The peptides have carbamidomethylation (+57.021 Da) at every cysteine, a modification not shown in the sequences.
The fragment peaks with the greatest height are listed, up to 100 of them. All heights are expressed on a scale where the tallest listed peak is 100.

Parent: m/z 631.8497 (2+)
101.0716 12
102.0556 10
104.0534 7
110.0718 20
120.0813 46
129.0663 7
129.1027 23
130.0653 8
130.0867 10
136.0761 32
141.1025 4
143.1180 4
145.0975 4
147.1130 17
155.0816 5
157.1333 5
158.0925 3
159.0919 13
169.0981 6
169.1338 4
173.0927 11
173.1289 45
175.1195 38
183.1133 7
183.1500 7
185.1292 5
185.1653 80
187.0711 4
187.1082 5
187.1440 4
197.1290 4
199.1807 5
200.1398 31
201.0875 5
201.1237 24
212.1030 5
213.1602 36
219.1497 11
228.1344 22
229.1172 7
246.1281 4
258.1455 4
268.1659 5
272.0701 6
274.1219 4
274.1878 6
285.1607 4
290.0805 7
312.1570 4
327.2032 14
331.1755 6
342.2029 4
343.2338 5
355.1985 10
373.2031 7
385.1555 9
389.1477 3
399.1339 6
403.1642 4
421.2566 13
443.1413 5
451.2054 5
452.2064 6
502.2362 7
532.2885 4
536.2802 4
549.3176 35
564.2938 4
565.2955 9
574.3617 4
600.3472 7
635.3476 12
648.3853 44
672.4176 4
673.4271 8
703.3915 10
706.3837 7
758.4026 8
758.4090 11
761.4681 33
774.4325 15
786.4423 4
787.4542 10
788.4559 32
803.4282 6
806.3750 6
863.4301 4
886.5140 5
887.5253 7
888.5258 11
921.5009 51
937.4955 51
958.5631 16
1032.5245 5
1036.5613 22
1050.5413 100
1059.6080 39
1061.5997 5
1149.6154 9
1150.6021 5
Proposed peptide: IVECLVQFVR
Match confidence: 99%
Modified residues: only the fixed ones
Formula: C57H95N15O15S
Theoretical neutral mass: 1261.6853 Da
Cleavages seen: 9 of 9
Protein's organism: Trypanosoma brucei
Observed mass: 1261.685 Da
Order not fixed by the main ion series: none
Marked peaks:
175.1195	y1 +R
274.1878	y2 +V
421.2566	y3 +F
549.3176	y4 +Q
648.3853	y5 +V
761.4681	y6 +L
921.5009	y7 +C
1050.5413	y8 +E
1149.6154	y9 +V
213.1602	b2 +IV
342.2029	b3 +E
502.2362	b4 +C
158.0925	y1-NH3
532.2885	y4-NH3
1032.5245	y8-H2O
185.1653	a2
385.1555	int ECL-H2O
389.1477	int VEC
403.1642	int ECL
101.0716	Imm-Q
102.0556	Imm-E
120.0813	Imm-F

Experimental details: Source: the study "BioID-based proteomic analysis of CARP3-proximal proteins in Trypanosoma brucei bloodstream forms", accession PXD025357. Sample organism: Trypanosoma brucei. Experimental condition: material: cells; time: bloodstream form. Peptides were generated by digestion with trypsin. Instrument for these spectra: Q Exactive. Multiply charged fragments may be listed at their singly charged m/z, since the data were charge-deconvoluted.